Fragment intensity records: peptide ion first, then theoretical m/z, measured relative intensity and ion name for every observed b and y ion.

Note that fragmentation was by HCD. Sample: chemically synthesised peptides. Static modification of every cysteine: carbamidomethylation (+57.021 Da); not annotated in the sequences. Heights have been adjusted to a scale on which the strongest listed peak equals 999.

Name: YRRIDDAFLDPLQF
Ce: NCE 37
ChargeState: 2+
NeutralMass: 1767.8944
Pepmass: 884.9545
Mz: [166.086, 294.145, 320.172, 445.728, 504.282, 519.262, 575.804, 633.317, 704.384, 1265.627]
abundance: [110, 100, 40, 50, 80, 150, 90, 999, 80, 70]
ion: ["y_1", "y_2", "b_2", "b_7++", "y_4", "b_8++", "b_9++", "b_10++", "b_5", "b_10"]

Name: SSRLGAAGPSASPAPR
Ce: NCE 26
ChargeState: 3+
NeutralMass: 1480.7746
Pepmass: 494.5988
Mz: [220.634, 264.150, 272.172, 322.180, 331.172, 343.209, 350.690, 391.711, 399.217, 420.222, 440.262, 442.733, 444.257, 455.741, 478.251, 501.278, 521.767, 527.294, 572.315, 598.331, 643.352, 685.363, 700.374, 782.416, 839.437, 884.458, 955.496, 1042.528]
abundance: [190, 100, 50, 20, 20, 50, 60, 410, 70, 130, 999, 120, 10, 50, 70, 20, 90, 589, 130, 330, 360, 310, 849, 100, 30, 70, 80, 50]
ion: ["y_4++", "y_5++", "y_2", "b_7++", "b_3", "y_3", "b_8++", "y_8++", "b_9++", "y_9++", "y_4", "b_10++", "b_4", "y_10++", "b_11++", "b_5", "b_12++", "y_5", "b_6", "y_6", "b_7", "y_7", "b_8", "y_8", "y_9", "b_10", "b_11", "b_12"]

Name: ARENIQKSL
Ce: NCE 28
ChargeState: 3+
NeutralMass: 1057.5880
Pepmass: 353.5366
Mz: [132.102, 219.134, 228.146, 236.119, 292.661, 294.689, 347.229, 357.188, 464.254, 471.231, 475.287, 584.315, 712.374]
abundance: [40, 50, 70, 20, 10, 20, 150, 110, 50, 999, 120, 90, 40]
ion: ["y_1", "y_2", "b_2", "b_4++", "b_5++", "y_5++", "y_3", "b_3", "b_8++", "b_4", "y_4", "b_5", "b_6"]

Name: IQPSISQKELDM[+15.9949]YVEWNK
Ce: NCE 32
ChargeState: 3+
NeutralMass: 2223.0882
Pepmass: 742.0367
Mz: [147.113, 242.150, 261.156, 447.235, 576.278, 675.346, 735.850, 838.409, 843.396, 899.938, 943.454, 985.445, 991.980, 1100.472, 1213.556, 1342.598, 1470.693]
abundance: [420, 999, 500, 420, 440, 180, 50, 160, 180, 70, 160, 170, 420, 120, 70, 130, 110]
ion: ["y_1", "b_2", "y_2", "y_3", "y_4", "y_5", "y_11++", "y_6", "y_13++", "y_14++", "y_15++", "y_7", "y_16++", "y_8", "y_9", "y_10", "y_11"]

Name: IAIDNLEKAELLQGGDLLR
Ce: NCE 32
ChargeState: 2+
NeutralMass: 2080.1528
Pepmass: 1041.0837
Mz: [175.119, 185.128, 288.203, 298.213, 401.287, 413.239, 516.314, 527.282, 573.336, 630.357, 640.366, 656.883, 721.404, 758.416, 769.409, 777.946, 834.968, 871.500, 892.481, 897.504, 949.023, 968.541, 984.584, 1097.584, 1113.626, 1184.663, 1210.668, 1312.758, 1323.752, 1441.801, 1451.810, 1554.885, 1668.928, 1680.880, 1783.955]
abundance: [250, 280, 40, 50, 390, 110, 30, 310, 70, 410, 130, 90, 50, 380, 90, 40, 200, 410, 140, 70, 170, 140, 480, 140, 529, 999, 60, 569, 50, 519, 40, 120, 80, 50, 90]
ion: ["y_1", "b_2", "y_2", "b_3", "y_3", "b_4", "y_4", "b_5", "y_5", "y_6", "b_6", "y_12++", "y_13++", "y_7", "b_7", "y_14++", "y_15++", "y_8", "y_16++", "b_8", "y_17++", "b_9", "y_9", "b_10", "y_10", "y_11", "b_11", "y_12", "b_12", "y_13", "b_13", "y_14", "y_15", "b_16", "y_16"]

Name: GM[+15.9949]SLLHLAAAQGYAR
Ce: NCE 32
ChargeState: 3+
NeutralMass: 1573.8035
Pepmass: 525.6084
Mz: [175.119, 205.064, 246.156, 292.096, 297.653, 328.165, 405.180, 409.219, 420.226, 455.744, 466.241, 529.281, 585.823, 594.299, 642.365, 655.323, 665.337, 685.881, 736.374, 768.407, 807.411, 839.444, 910.482, 920.495, 981.519, 1057.554]
abundance: [160, 200, 70, 90, 40, 30, 20, 80, 50, 30, 999, 320, 90, 529, 40, 80, 370, 390, 519, 40, 709, 100, 120, 450, 70, 130]
ion: ["y_1", "b_2", "y_2", "b_3", "y_5++", "b_6++", "b_4", "y_3", "b_8++", "b_9++", "y_4", "y_10++", "y_11++", "y_5", "y_12++", "b_6", "y_6", "y_13++", "y_7", "b_7", "y_8", "b_8", "b_9", "y_9", "b_10", "y_10"]

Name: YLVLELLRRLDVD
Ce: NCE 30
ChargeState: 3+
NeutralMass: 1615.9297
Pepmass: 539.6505
Mz: [277.155, 500.301, 564.822, 621.364, 670.898, 727.440]
abundance: [100, 20, 40, 230, 999, 290]
ion: ["b_2", "y_8++", "y_9++", "y_10++", "y_11++", "y_12++"]

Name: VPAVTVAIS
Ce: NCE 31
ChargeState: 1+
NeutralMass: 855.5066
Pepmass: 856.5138
Mz: [197.128, 268.166, 367.234, 468.282, 567.350, 638.387]
abundance: [130, 999, 300, 559, 320, 460]
ion: ["b_2", "b_3", "b_4", "b_5", "b_6", "b_7"]

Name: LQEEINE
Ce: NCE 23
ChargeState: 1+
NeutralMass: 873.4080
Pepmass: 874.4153
Mz: [242.150, 262.103, 371.193, 500.235, 613.319, 633.273, 727.362]
abundance: [280, 120, 230, 999, 979, 410, 400]
ion: ["b_2", "y_2", "b_3", "b_4", "b_5", "y_5", "b_6"]